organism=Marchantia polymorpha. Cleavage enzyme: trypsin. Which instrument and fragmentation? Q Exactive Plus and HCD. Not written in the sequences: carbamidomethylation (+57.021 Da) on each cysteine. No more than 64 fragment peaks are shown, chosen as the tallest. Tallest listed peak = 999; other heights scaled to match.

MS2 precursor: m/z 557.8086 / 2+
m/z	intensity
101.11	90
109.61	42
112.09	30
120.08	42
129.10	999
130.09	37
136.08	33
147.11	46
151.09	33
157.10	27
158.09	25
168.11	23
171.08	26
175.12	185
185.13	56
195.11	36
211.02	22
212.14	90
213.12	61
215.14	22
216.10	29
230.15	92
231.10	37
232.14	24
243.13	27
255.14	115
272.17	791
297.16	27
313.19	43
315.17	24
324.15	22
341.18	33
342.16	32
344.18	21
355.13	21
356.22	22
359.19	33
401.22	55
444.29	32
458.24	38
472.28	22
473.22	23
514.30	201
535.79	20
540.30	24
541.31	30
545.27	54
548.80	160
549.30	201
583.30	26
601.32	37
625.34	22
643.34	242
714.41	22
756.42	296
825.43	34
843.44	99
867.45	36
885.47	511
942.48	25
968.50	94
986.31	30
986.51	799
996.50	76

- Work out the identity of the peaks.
  - 175.12: y1
- 272.17: y2
- 401.22: y3
- 514.30: y4
- 643.34: y5
- 756.42: y6
- 885.47: y7
- 986.51: y8
- 230.15: b2
- 359.19: b3
- 472.28: b4
- 601.32: b5
- 843.44: b7
- 158.09: y1-NH3
- 255.14: y2-NH3
- 867.45: y7-H2O
- 968.50: y8-H2O
- 212.14: b2-H2O
- 213.12: b2-NH3
- 341.18: b3-H2O
- 342.16: b3-NH3
- 583.30: b5-H2O
- 825.43: b7-H2O
- 101.11: a1
- 548.80: precursor-H2O^2
- 549.30: precursor-NH3^2
- 215.14: int(EL-CO)
- 231.10: int(TE)
- 243.13: int(EL)
- 344.18: int(TEL)
- 473.22: int(TELE)
- 112.09: immonium R-NH3

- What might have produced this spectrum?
  KTELELEPR
Est. probability: 0.99

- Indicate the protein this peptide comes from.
  Dolichyl-diphosphooligosaccharide--protein glycosyltransferase subunit 1 (AXG93_4476s1080, A0A176W6K3), residues 313 to 321.

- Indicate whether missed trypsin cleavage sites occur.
  The missed-cleavage count is 1, with no cut after K1.